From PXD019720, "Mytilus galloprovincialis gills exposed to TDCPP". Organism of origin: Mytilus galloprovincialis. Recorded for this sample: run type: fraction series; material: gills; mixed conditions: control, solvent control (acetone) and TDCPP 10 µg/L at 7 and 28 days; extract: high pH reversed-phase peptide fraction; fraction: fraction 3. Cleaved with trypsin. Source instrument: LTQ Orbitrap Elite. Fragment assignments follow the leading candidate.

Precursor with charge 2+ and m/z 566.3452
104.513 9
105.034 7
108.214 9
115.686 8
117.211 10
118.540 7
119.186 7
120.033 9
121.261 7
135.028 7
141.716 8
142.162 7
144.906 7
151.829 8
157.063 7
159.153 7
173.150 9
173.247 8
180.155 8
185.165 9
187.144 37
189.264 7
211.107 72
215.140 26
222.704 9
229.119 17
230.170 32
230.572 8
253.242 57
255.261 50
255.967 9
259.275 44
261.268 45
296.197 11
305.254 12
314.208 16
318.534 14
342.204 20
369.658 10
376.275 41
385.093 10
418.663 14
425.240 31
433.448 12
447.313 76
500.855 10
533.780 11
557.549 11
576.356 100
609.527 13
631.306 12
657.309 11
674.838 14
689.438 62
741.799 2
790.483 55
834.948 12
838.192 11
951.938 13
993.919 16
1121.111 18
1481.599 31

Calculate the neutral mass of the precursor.
The neutral mass is 1130.676 Da, from (m/z − 1.00728) × 2.

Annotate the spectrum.
- b2-H2O, 211.107
- b2, 229.119
- cleaved tag, 230.170
- a3, 314.208
- b3, 342.204
- y1, 376.275
- b4-H2O, 425.240
- y2, 447.313
- y3, 576.356
- y4, 689.438
- y5, 790.483

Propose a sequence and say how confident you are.
[Acetyl]-SVLTLEAK[TMT6plex] (confident)

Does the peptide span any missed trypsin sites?
No missed sites.

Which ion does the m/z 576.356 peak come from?
The signal at m/z 576.356 corresponds to y3, namely the last 3 residues (EAK), charge 1+.

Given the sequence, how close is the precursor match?
The m/z calculates to 566.3448, so the error is +0.8 ppm.

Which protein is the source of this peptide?
LIM domain-binding protein 3 (MGAL_10B071137, A0A8B6FJF6), residues 2 to 9.